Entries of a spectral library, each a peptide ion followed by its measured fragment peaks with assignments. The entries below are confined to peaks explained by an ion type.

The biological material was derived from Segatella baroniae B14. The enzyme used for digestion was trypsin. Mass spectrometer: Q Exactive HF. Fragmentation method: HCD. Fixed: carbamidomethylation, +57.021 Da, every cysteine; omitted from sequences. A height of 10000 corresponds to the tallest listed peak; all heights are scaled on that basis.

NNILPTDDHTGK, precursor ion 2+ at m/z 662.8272
129.102;239[y_1-H2O] 200.139;271[int NI-CO] 201.098;577[a_2]
212.067;1693[b_2-NH3] 228.135;344[int NI] 229.093;10000[b_2]
305.182;316[y_3] 314.182;961[a_3] 324.165;291[b_3-H2O]
325.150;1110[b_3-NH3] 342.177;7456[b_3] 424.231;403[y_4-H2O]
435.701;634[y_8²⁺] 442.241;1376[y_4] 455.261;310[b_4]
539.260;207[y_5-H2O] 557.268;703[y_5] 566.221;800[int PTDDH]
667.268;595[int PTDDHT] 672.293;345[y_6] 773.341;488[y_7]
852.385;1726[y_8-H2O] 870.396;7886[y_8] 965.468;577[y_9-H2O]
983.479;2869[y_9] 1096.564;522[y_10]
How sure: 99%

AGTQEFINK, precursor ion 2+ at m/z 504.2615
74.061;4509[immonium T] 84.045;3549[immonium E-H2O] 84.081;4395[immonium K-NH3]
86.097;4961[immonium L/I] 101.071;3338[a_2] 120.081;1562[immonium F]
129.066;2190[b_2] 129.102;9019[y_1-H2O] 130.086;3227[y_1-NH3]
141.066;1185[int GT-H2O] 147.113;5924[y_1] 159.076;1294[int GT]
212.103;3697[b_3-H2O] 230.113;3393[b_3] 244.129;2188[y_2-NH3]
261.156;10000[y_2] 340.162;1165[b_4-H2O] 374.240;3046[y_3]
380.703;2295[y_6-H2O²⁺] 459.737;3871[y_8-H2O²⁺] 495.254;1945[precursor-H2O²⁺]
521.309;4112[y_4] 616.272;1337[b_6-H2O] 632.342;1737[y_5-H2O]
650.351;6273[y_5] 761.383;2797[y_6-NH3] 778.409;2356[y_6]
How sure: 99%

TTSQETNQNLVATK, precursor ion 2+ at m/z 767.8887
129.103;1863[y_1-H2O] 130.087;3687[y_1-NH3] 147.113;2822[y_1]
175.108;3718[a_2] 185.092;1957[b_2-H2O] 203.103;3887[b_2]
216.098;3750[int SQ] 248.161;4263[y_2] 258.109;674[int QE]
272.124;1973[b_3-H2O] 319.198;9639[y_3] 345.140;1636[int SQE]
400.183;895[b_4-H2O] 418.195;701[b_4] 418.265;4666[y_4]
531.351;1599[y_5] 547.236;1182[b_5] 614.323;1660[y_11-H2O²⁺]
645.393;3032[y_6] 756.424;947[y_7-NH3] 773.452;2032[y_7]
870.467;716[y_8-NH3] 887.497;4902[y_8] 971.520;894[y_9-NH3]
988.543;10000[y_9] 1099.575;1862[y_10-H2O] 1100.565;1776[y_10-NH3]
1117.584;8799[y_10] 1228.611;1309[y_11-NH3] 1245.644;1499[y_11]
1332.676;3918[y_12]
How sure: 99%